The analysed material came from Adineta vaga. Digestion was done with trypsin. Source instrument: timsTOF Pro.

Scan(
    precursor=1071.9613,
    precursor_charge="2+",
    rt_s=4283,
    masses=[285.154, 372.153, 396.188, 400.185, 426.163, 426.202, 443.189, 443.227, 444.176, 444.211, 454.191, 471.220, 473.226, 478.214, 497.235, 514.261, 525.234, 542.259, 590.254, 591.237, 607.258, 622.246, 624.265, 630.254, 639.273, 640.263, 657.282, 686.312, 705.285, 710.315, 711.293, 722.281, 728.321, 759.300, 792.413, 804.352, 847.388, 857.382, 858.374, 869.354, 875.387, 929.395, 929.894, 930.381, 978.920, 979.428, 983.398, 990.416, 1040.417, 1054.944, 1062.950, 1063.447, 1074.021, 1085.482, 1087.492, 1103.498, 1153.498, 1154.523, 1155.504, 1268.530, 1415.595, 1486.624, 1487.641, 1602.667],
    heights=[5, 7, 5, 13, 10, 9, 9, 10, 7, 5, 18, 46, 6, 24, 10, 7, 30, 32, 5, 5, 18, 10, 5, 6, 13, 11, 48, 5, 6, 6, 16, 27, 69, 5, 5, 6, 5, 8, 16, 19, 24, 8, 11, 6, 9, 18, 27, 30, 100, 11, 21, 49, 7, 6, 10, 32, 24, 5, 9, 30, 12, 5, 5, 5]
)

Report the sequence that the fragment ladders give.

Neutral mass 2141.908 Da (precursor m/z 1071.9613, 2+).

Series: y; read from: C-terminus; start: water plus a proton (19.018):
y ion 478.214: +459.196 = an open gap
y ion 607.258: +129.044 = E
y ion 722.281: +115.023 = D
y ion 869.354: +147.073 = F
y ion 983.398: +114.044 = N
y ion 1040.417: +57.019 = G
y ion 1153.498: +113.081 = L/I
y ion 1268.530: +115.032 = D
y ion 1415.595: +147.065 = F
y ion 1486.624: +71.029 = A
What remains between the final y ion and the whole peptide (MH+)? 656.29 = an open gap

b series, read from the N-terminus, starting from a proton (1.007):
b ion 400.185: +399.178 = an open gap
b ion 471.220: +71.035 = A
b ion 542.259: +71.039 = A
b ion 657.282: +115.023 = D
b ion 728.321: +71.039 = A
b ion 875.387: +147.066 = F
b ion 990.416: +115.029 = D
b ion 1103.498: +113.082 = L/I

From these steps alone: [399.178]AADAFDLGNFDE[459.196]. Mass does not tell L from I, so L stands for either.

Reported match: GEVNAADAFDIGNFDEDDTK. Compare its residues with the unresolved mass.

399.178 Da is GEVN, whose residues add up to 399.175.
459.196 Da is DDTK, whose residues add up to 459.197.
Peptide mass: 2141.903 Da (calculated).

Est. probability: 99%
Interpreted peaks: y4 at 478.214 | y5 at 607.258 | y6 at 722.281 | y7 at 869.354 | y8 at 983.398 | y9 at 1040.417 | y10 at 1153.498 | y11 at 1268.530 | y12 at 1415.595 | y13 at 1486.624 | y17^2 at 929.395 | y18^2 at 978.920 | b4 at 400.185 | b5 at 471.220 | b6 at 542.259 | b7 at 657.282 | b8 at 728.321 | b9 at 875.387 | b10 at 990.416 | b11 at 1103.498 | b5-17 at 454.191 | b6-17 at 525.234 | b7-18 at 639.273 | b7-17 at 640.263 | b8-18 at 710.315 | b8-17 at 711.293 | b9-18 at 857.382 | b9-17 at 858.374 | b11-18 at 1085.482 | a5 at 443.227 | a6 at 514.261 | precursor-18^2 at 1062.950 | precursor-17^2 at 1063.447 | internal-VNA at 285.154 | internal-NAAD at 372.153 | y17^2+i at 929.894 | y18^2+i at 979.428